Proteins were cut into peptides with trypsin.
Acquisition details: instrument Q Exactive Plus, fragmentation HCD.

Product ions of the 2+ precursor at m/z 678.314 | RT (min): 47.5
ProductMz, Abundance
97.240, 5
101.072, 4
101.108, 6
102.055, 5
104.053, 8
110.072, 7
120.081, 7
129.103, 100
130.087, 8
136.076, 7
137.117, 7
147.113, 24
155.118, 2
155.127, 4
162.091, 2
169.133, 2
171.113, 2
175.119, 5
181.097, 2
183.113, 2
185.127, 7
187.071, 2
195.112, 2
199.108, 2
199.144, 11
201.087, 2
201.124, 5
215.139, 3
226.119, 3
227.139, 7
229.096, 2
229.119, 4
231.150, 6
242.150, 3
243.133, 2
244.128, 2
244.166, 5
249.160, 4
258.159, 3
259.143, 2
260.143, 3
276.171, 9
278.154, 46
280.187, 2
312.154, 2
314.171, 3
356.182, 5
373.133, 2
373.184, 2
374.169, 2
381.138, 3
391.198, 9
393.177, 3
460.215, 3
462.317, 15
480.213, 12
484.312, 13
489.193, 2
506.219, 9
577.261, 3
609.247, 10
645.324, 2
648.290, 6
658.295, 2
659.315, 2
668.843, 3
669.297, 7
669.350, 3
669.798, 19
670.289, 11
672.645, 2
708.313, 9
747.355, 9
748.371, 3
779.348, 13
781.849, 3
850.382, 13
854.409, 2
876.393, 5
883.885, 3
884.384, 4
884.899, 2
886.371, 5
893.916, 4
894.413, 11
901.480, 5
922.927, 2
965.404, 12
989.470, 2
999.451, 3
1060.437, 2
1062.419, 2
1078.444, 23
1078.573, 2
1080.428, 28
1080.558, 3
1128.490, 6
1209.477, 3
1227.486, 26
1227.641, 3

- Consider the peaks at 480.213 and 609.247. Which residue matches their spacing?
  Peak-to-peak difference 129.034; matches glutamine (Q) with deamidation, residue mass 129.043.

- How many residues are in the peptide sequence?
  The peptide has 12 residues.

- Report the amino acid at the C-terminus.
  Lysine, written K.

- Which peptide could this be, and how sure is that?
  KFDDAAVQ(+0.98)SDMK, very high, 99%

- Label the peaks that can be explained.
  129.103 y1-H2O, 278.154 y2, 1080.428 y10, 1227.486 y11, 147.113 y1, 1078.444 b10, 669.798 precursor-NH3++, 779.348 y7, 850.382 y8, 965.404 y9, 480.213 y4, 609.247 y5, 708.313 y6, 747.355 b7, 506.219 b4, 276.171 b2, 391.198 b3, 104.053 immonium M, 130.087 y1-NH3, 120.081 immonium F, 669.297 precursor-H2O++, 648.290 b6, 101.108 a1, 876.393 b8, 242.150 internal AAV, 1209.477 b11, 577.261 b5, 393.177 y3, 258.159 b2-H2O, 259.143 b2-NH3, 1060.437 b10-H2O, 373.133 internal DDAA, 1062.419 y10-H2O, 373.184 b3-H2O, 374.169 b3-NH3, 489.193 b4-NH3

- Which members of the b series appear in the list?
  b2, b3, b4, b5, b6, b7, b8, b10 and b11.

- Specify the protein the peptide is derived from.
  Heat shock 70 kDa protein cognate 4 (Hsc70-4, P11147), residues 77 to 88.

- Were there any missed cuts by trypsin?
  Missed cleavages: 1; C-terminal to K1.

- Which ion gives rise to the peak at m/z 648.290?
  m/z 648.290 corresponds to b6, i.e. the first 6 residues (KFDDAA), charge 1+.